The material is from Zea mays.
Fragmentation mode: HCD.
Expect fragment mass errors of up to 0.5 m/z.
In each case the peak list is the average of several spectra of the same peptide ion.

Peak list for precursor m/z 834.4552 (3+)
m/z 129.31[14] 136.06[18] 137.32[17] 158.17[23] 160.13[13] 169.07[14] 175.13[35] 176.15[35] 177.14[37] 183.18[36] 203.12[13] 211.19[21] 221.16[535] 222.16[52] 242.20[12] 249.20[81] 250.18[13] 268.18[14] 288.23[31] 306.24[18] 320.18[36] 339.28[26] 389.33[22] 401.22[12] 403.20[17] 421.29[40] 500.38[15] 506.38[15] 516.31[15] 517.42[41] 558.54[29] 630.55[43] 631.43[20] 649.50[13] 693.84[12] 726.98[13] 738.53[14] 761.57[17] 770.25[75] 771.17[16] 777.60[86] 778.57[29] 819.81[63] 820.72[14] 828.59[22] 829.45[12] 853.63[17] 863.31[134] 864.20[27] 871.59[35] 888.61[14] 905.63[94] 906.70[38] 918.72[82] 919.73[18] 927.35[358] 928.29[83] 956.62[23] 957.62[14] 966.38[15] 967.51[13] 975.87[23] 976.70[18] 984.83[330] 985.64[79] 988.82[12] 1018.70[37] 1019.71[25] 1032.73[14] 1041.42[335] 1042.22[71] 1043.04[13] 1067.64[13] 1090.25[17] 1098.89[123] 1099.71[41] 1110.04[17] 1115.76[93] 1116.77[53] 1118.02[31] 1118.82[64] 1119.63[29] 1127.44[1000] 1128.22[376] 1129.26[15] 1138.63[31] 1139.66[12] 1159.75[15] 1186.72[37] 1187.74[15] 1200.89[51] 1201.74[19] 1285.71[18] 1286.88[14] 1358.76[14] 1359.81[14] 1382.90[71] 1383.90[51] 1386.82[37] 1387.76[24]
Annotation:
| m/z | ion |
|---|---|
| 175.13 | y1 |
| 517.42 | y4 |
| 630.55 | y5 |
| 777.60 | y6 |
| 905.63 | y7 |
| 1018.70 | y8 |
| 1115.76 | y9 |
| 558.54 | y9++ |
| 1186.72 | y10 |
| 1382.90 | y12 |
| 770.25 | y13++ |
| 819.81 | y14++ |
| 927.35 | y16++ |
| 984.83 | y17++ |
| 1041.42 | y18++ |
| 1127.44 | y20++ |
| 1200.89 | y21++ |
| 249.20 | b2 |
| 421.29 | b4 |
| 1386.82 | b13 |
| 158.17 | y1-NH3 |
| 221.16 | a2 |
| 863.31 | y15++ or b16++ |
| 1098.89 | y19++ or b20-H2O++ |
| 828.59 | parent-H2O+++ |
| 631.43 | y5 M+1 |
| 778.57 | y6 M+1 |
| 906.70 | y7 M+1 |
| 1019.71 | y8 M+1 |
| 1116.77 | y9 M+1 |
| 1187.74 | y10 M+1 |
| 1383.90 | y12 M+1 |
| 1387.76 | b13 M+1 |
Suggested sequence: TFGDLDQSVRPVAPLQFLQTLR - 0.99
Mods: none
Formula: C113H181N31O33
Monoisotopic mass: 2500.3438 Da
Cleavages seen: 16 of 21